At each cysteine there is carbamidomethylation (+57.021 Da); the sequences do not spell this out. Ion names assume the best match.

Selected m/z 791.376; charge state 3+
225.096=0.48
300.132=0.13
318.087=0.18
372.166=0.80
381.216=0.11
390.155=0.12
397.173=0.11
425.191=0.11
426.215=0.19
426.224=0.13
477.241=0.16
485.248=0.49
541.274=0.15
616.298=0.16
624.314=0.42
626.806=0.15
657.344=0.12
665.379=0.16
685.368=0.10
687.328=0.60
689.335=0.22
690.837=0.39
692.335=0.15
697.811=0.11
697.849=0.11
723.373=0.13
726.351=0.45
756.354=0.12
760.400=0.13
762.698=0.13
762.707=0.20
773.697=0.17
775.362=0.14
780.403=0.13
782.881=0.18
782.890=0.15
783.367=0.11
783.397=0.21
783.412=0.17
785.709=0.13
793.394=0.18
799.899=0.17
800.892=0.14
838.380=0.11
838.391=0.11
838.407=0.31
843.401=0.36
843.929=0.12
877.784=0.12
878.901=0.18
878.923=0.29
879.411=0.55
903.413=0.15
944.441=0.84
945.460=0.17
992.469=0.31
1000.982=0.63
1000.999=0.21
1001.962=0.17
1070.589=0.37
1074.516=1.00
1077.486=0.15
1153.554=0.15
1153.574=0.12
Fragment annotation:
1074.516 y19^2+
944.441 y17^2+
372.166 b3
1000.982 y18^2+
687.328 b6
485.248 b4
225.096 b2
726.351 y13^2+
690.837 y12^2+
843.401 y15^2+
992.469 b9
878.923 y16^2+
799.899 y14^2+
665.379 y5
616.298 b5
903.413 b8-18
541.274 y9^2+
785.709 p-17^3+
780.403 y6
756.354 b7-18
381.216 y3
Possible sequences:
1. SHFLMASFAPMATAEDRQYAK (confidence 99%)
Formula: C105H158N28O31S2
Monoisotopic mass: 2371.1089 Da
Source protein: Tubulin-like protein CetZ (NEF87_000709, A0ABY6HLN9)
Species: Candidatus Lokiarchaeum
Measured neutral mass: 2371.106 Da
Stretches of unproven order: S1-H2, P10-A12, T13-E15, R17-Q18, Y19-K21

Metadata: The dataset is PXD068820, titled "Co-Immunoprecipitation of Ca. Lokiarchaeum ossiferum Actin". The biological source of the sample is Candidatus Lokiarchaeum ossiferum. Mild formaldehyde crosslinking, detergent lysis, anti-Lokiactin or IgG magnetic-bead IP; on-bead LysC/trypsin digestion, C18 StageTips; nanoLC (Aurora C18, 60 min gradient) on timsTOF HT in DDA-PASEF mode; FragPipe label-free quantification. Sample details: material: formaldehyde-crosslinked cell lysate; treatment: IgG beads (control); extract: immunoprecipitation, on-bead digest. The digest was prepared with trypsin. Analysis was carried out on timsTOF HT.